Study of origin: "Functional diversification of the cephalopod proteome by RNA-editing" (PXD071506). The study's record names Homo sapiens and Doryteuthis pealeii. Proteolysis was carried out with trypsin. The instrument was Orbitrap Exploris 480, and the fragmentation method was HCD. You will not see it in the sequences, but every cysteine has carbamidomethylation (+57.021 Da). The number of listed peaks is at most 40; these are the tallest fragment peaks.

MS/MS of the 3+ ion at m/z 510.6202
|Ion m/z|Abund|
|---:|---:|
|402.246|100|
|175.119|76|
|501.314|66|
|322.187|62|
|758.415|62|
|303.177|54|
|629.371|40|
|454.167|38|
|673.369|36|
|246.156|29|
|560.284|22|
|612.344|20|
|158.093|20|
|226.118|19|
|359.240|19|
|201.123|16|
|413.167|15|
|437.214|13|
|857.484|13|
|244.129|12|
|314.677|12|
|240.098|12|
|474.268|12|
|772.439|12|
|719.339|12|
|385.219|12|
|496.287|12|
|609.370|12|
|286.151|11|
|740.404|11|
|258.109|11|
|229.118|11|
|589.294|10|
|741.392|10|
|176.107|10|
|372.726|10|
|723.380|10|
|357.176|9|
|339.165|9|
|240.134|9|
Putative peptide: VGM(ox)KQIVEQVVGAR, probability 0.99
Modifications: oxidation on M3
Formula: C65H116N20O20S
Bond coverage: 9 of 13
Labelled peaks: 175.119 = y1, 246.156 = y2, 303.177 = y3, 402.246 = y4, 501.314 = y5, 629.371 = y6, 758.415 = y7, 857.484 = y8, 560.284 = b5, 673.369 = b6, 772.439 = b7, 158.093 = y1-NH3, 286.151 = y3-NH3, 385.219 = y4-NH3, 612.344 = y6-NH3, 740.404 = y7-H2O, 741.392 = y7-NH3, 240.134 = b3-CH4SO, 496.287 = b5-CH4SO, 609.370 = b6-CH4SO, 201.123 = int(VE-CO), 229.118 = int(VE), 240.098 = int(EQ-H2O), 258.109 = int(EQ), 339.165 = int(VEQ-H2O), 357.176 = int(VEQ)